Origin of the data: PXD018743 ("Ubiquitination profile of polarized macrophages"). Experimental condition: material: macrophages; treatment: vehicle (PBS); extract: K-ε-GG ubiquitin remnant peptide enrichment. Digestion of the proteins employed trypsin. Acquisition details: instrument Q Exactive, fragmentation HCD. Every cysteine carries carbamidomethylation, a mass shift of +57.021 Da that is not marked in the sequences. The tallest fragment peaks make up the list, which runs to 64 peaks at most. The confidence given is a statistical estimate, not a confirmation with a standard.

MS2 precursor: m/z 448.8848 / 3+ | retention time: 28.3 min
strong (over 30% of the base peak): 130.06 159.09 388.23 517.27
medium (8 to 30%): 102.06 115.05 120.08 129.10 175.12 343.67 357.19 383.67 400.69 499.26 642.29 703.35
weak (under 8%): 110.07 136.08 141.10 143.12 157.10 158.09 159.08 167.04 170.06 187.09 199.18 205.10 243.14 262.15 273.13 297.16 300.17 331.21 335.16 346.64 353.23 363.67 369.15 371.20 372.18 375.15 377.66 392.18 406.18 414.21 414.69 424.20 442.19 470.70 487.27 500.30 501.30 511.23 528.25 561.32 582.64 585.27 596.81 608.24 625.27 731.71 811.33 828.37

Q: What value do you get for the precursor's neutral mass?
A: Evaluating 3 × (m/z − 1.00728) gives 1343.633 Da.

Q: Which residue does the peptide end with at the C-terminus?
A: Arginine, symbol R.

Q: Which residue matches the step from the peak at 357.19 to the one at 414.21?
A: Delta = 57.02; match: glycine (G) (residue mass 57.02).

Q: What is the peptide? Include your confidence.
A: GGK(gg)GNNWEGGVR, 0.99

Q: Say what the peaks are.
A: y1 = 175.12, y3 = 331.21, y4 = 388.23, y5 = 517.27, y6 = 703.35, b2 = 115.05, b3 = 357.19, b4 = 414.21, b5 = 528.25, b6 = 642.29, b7 = 828.37, b7^2 = 414.69, y1-NH3 = 158.09, y4-NH3 = 371.20, y5-H2O = 499.26, y6-NH3^2 = 343.67, b5-NH3 = 511.23, b6-NH3 = 625.27, b7-NH3^2 = 406.18, b8-NH3^2 = 470.70, internal GV-CO = 129.10, internal GV = 157.10, internal GK(gg) = 300.17, Imm-E = 102.06, Imm-W = 159.09

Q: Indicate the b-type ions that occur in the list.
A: b2, b3, b4, b5, b6 and b7.